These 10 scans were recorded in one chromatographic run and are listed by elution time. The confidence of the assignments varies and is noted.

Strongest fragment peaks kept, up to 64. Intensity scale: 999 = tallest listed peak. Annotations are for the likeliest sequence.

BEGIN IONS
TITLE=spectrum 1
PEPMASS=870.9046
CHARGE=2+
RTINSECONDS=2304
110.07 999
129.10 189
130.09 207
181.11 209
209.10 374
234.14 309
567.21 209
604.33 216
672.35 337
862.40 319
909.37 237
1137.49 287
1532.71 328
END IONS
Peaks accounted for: y2 234.14, y5 604.33, y13 1532.71, b2 209.10, b5 567.21, b8 909.37, b10 1137.49, y1-H2O 129.10, y1-NH3 130.09, a2 181.11, precursor-NH3^2 862.40, imm. H 110.07
ID: HADNEVENVELEQSK
Confidence: very likely
Calculated mass: 1739.7962 Da
Bond coverage: 5 of 14
Source protein: Nop domain-containing protein (LOC101263757, A0A3Q7J2J4)

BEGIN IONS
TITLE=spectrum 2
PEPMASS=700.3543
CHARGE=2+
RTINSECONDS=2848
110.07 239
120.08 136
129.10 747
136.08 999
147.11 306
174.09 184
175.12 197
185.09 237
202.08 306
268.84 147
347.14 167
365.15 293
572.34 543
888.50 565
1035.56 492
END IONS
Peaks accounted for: y1 147.11, y5 572.34, y8 888.50, y9 1035.56, b2 202.08, b3 365.15, y1-H2O 129.10, b3-H2O 347.14, a2 174.09, imm. F 120.08, imm. Y 136.08
ID: NSYFGMKPTQVK
Confidence: very likely
Calculated mass: 1398.6966 Da
Bond coverage: 5 of 11
Source protein: UTP-monosaccharide-1-phosphate uridylyltransferase (A0A3Q7G5J5)

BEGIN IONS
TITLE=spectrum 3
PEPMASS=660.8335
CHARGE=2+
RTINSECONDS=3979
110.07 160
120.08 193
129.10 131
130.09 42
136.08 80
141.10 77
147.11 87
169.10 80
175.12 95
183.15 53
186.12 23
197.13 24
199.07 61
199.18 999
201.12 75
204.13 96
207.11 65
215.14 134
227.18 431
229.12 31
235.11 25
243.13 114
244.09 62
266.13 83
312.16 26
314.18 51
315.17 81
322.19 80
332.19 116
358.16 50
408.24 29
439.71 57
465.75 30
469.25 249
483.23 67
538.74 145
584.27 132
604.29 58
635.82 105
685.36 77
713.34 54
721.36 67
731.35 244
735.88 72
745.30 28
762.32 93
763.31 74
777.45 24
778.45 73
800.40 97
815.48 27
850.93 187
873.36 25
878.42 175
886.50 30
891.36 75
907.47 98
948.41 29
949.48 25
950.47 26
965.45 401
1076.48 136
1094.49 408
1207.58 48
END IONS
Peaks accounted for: y1 147.11, y2 204.13, y3 332.19, y4 469.25, y5 584.27, y6 731.35, y7 878.42, y7^2 439.71, y8 965.45, y8^2 483.23, y9 1094.49, y10 1207.58, y10^2 604.29, b2 227.18, y1-H2O 129.10, y1-NH3 130.09, y2-H2O 186.12, y3-H2O 314.18, y3-NH3 315.17, y6-H2O 713.34, y8-NH3 948.41, y9-H2O 1076.48, y9-H2O^2 538.74, a2 199.18, SF-CO internal 207.11, LE-CO internal 215.14, SF internal 235.11, LE internal 243.13, HQ internal 266.13, imm. H 110.07, imm. F 120.08
ID: LLESFFDHQGK
Confidence: near certain
Calculated mass: 1319.6510 Da
Bond coverage: 10 of 10
Source protein: Thioredoxin-like fold domain-containing protein (A0A3Q7JY62)

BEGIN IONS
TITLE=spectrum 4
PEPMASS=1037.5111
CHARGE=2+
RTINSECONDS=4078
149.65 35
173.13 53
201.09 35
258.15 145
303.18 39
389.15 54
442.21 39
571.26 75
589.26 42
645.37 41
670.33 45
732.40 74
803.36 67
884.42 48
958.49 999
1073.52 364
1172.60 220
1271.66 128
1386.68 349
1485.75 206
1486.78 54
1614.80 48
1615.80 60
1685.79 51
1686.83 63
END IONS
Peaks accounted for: y2 303.18, y6 645.37, y7 732.40, y9 958.49, y10 1073.52, y11 1172.60, y12 1271.66, y13 1386.68, y14 1485.75, y15 1614.80, b3 258.15, b6 589.26, b8 803.36, b5-H2O 442.21, b6-H2O 571.26, b7-H2O 670.33, b9-H2O 884.42, a2 173.13, AE internal 201.09, GMAE internal 389.15, y15 M+1 1615.80
ID: TVGMAEVDVVDPESGVSVQR
Confidence: near certain
Calculated mass: 2073.0048 Da
Bond coverage: 11 of 19
Source protein: Uncharacterized protein (A0A3Q7EXR1)

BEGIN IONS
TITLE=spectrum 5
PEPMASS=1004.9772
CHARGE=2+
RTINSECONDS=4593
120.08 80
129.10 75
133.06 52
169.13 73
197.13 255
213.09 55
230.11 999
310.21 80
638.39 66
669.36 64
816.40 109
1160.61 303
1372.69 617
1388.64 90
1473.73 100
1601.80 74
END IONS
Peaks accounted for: y1 133.06, y2 230.11, b6 669.36, b7 816.40, y2-NH3 213.09, imm. F 120.08
ID: NKSPEIM(+15.99)PSINGFFSNPN
Confidence: toss-up
Apparently also in the isolation window: VPVLQTPDGPVFESNAIAR/2 at m/z 1005.53, with b2 197.13, y11 1160.61, y13 1372.69, y14 1473.73, y15 1601.80

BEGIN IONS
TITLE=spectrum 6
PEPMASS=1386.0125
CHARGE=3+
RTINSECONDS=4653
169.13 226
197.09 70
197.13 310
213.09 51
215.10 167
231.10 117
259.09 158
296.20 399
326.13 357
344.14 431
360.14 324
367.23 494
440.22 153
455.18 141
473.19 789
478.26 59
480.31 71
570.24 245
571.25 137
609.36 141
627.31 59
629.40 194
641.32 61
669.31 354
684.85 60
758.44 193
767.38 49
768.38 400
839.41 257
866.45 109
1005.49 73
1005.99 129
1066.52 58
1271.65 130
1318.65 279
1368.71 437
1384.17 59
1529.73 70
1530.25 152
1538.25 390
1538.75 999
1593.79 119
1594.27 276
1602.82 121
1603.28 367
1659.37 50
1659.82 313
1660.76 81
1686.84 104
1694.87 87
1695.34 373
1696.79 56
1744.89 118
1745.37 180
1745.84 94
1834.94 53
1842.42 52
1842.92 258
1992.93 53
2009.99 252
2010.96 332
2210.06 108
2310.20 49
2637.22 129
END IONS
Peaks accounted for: y5 629.40, y6 758.44, y11 1271.65, y12 1368.71, y12^2 684.85, y18 2009.99, y18^2 1005.49, y20 2210.06, y24^2 1318.65, y28^2 1538.25, y34^2 1842.42, b2 215.10, b3 344.14, b4 473.19, b5 570.24, b6 669.31, b7 768.38, b8 839.41, y11-H2O^2 627.31, y14-H2O 1593.79, y18-NH3 1992.93, y28-NH3^2 1529.73, y29-NH3^2 1594.27, b2-H2O 197.09, b3-H2O 326.13, b4-H2O 455.18, a6 641.32, PV-CO internal 169.13, PV internal 197.13, TE-H2O internal 213.09, TE internal 231.10, EE internal 259.09, PVV internal 296.20, TEE internal 360.14, PVVA internal 367.23, EPVN internal 440.22, PVVAIE internal 609.36, y18^2 M+1 1005.99, y28^2 M+1 1538.75
ID: (+42.01)-ATEEPVVAIEPVNEPMVVAEPATEENPPAETDEPKKEK
Confidence: very likely
Calculated mass: 4155.0093 Da
Bond coverage: 15 of 37

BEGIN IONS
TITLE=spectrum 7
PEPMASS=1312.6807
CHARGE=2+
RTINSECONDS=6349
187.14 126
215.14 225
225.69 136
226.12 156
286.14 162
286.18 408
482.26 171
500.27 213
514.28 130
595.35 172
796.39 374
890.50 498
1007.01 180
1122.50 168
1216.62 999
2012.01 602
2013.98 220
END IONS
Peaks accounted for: y8 890.50, y11 1216.62, y18 2012.01, b2 215.14, b3 286.18, b5 500.27, b5-H2O 482.26, b6-H2O 595.35, a2 187.14, PQ internal 226.12, AVD internal 286.14
ID: TLAVDLPQINEVDPNDPLKSFEGI
Confidence: very likely
Calculated mass: 2623.3381 Da
Bond coverage: 6 of 23
Source protein: SGNH hydrolase-type esterase domain-containing protein (LOC101247090, A0A3Q7FQ67)

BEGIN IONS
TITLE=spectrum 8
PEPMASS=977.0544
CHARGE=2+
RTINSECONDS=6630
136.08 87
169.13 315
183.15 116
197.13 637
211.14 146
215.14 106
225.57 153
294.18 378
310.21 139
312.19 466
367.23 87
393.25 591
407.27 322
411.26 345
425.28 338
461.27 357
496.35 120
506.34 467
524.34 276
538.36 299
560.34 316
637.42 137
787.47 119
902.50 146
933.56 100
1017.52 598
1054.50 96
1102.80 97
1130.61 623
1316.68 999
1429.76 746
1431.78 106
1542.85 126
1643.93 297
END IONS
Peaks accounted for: y4 461.27, y5 560.34, y7 787.47, y8 902.50, y9 1017.52, y10 1130.61, y11 1316.68, y12 1429.76, y13 1542.85, b2 197.13, b3 310.21, b4 411.26, b5 524.34, b6 637.42, b4-H2O 393.25, b5-H2O 506.34, a2 169.13, PI-CO internal 183.15, PI internal 211.14, IT internal 215.14, PIT-H2O internal 294.18, PIT internal 312.19, PITI internal 425.28, PITIL internal 538.36
ID: VPITILWLDDNIVSQVK
Confidence: near certain
Calculated mass: 1952.0983 Da
Bond coverage: 11 of 16
Source protein: Large ribosomal subunit protein uL3m (LOC101262501, A0A3Q7FUX8)

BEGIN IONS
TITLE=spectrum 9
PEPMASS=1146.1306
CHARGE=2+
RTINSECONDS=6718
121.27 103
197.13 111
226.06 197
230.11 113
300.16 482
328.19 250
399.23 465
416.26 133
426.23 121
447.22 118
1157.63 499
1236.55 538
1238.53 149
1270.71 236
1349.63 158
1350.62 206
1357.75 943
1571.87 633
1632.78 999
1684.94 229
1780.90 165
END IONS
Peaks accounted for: y3 416.26, y10 1157.63, y11 1270.71, y12 1357.75, y14 1571.87, y15 1684.94, b2-H2O 197.13, b4-H2O 426.23, TQ internal 230.11, DIA internal 300.16
ID: LTQTYLTLSLQDIANTVQLR
Confidence: very likely
Calculated mass: 2290.2533 Da
Bond coverage: 6 of 19
Source protein: COP9 signalosome complex subunit 3 (CSN3, A0A3Q7FDZ3)

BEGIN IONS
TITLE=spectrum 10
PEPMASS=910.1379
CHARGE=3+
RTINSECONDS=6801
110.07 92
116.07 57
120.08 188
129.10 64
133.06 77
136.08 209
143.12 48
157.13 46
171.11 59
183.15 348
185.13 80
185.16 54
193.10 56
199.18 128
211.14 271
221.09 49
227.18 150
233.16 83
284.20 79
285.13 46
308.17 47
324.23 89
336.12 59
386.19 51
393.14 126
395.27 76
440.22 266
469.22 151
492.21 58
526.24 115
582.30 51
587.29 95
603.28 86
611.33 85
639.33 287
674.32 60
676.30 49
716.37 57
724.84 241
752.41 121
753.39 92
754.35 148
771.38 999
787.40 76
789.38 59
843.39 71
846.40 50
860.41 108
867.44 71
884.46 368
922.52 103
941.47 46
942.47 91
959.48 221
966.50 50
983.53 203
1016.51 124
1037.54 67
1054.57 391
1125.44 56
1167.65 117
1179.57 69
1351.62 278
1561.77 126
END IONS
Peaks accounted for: y1 133.06, y4 440.22, y5 587.29, y6 674.32, y7 771.38, y7^2 386.19, y8 884.46, y9 983.53, y10 1054.57, y11 1167.65, b2 227.18, b7 789.38, b8 860.41, b9 959.48, b10 1016.51, b11 1179.57, b13 1351.62, b15 1561.77, y7-NH3 754.35, y8-NH3 867.44, y9-NH3 966.50, y10-NH3 1037.54, b8-NH3 843.39, b9-H2O 941.47, b9-NH3 942.47, a2 199.18, AV-CO internal 143.12, IA-CO internal 157.13, AV internal 171.11, PL-CO internal 183.15, IA internal 185.13, GY-CO internal 193.10, PL internal 211.14, GY internal 221.09, IAV internal 284.20, FH internal 285.13, HGI internal 308.17, PLI internal 324.23, YGD internal 336.12, GYGD internal 393.14, PLIA internal 395.27, PSFH internal 469.22, PSFHG internal 526.24, PSFHGI internal 639.33, imm. H 110.07, imm. F 120.08, imm. Y 136.08
ID: ILFNDGEAVGYGDPLIAVLPSFHGIN
Confidence: near certain
Calculated mass: 2727.3908 Da
Bond coverage: 16 of 25
Source protein: Lipoyl-binding domain-containing protein (LOC101263617, A0A3Q7GST8)

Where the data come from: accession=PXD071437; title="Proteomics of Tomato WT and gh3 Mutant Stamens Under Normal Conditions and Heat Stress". The sample comes from Solanum lycopersicum. Protein digestion was performed with trypsin. MS used: Q Exactive.